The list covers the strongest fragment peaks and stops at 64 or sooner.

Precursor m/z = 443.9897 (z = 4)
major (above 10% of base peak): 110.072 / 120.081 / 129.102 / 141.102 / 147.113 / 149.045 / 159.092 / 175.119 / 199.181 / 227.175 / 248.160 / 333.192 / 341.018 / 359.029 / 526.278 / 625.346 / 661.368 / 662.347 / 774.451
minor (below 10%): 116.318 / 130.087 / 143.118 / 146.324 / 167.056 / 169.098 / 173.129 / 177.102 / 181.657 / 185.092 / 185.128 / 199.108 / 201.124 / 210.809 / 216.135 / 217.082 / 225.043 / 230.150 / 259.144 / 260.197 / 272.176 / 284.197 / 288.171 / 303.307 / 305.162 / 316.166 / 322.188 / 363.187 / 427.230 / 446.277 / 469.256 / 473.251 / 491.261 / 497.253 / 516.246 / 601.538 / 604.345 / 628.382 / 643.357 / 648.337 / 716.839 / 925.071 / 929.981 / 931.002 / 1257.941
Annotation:
175.119: y1
322.188: y2
469.256: y3
526.278: y4
625.346: y5
333.192: b2
446.277: b3
648.337: b5
305.162: y2-NH3
316.166: b2-NH3
120.081: immonium F
Plausible peptides:
1) K[Carbamidomethyl]FISDKDASVVGFFR	0.30
2) [Carbamidomethyl]-KFISDKDASVVGFFR	0.25

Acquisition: Source species: Mus musculus. Conditions of this sample: strain: C57BL/6J; material: isolated lung alveolar type 2 cells; genotype: Sftpc I73T knock-in (I73T/CreERT). The proteins had been digested by trypsin. Acquisition details: instrument Q Exactive HF, fragmentation HCD.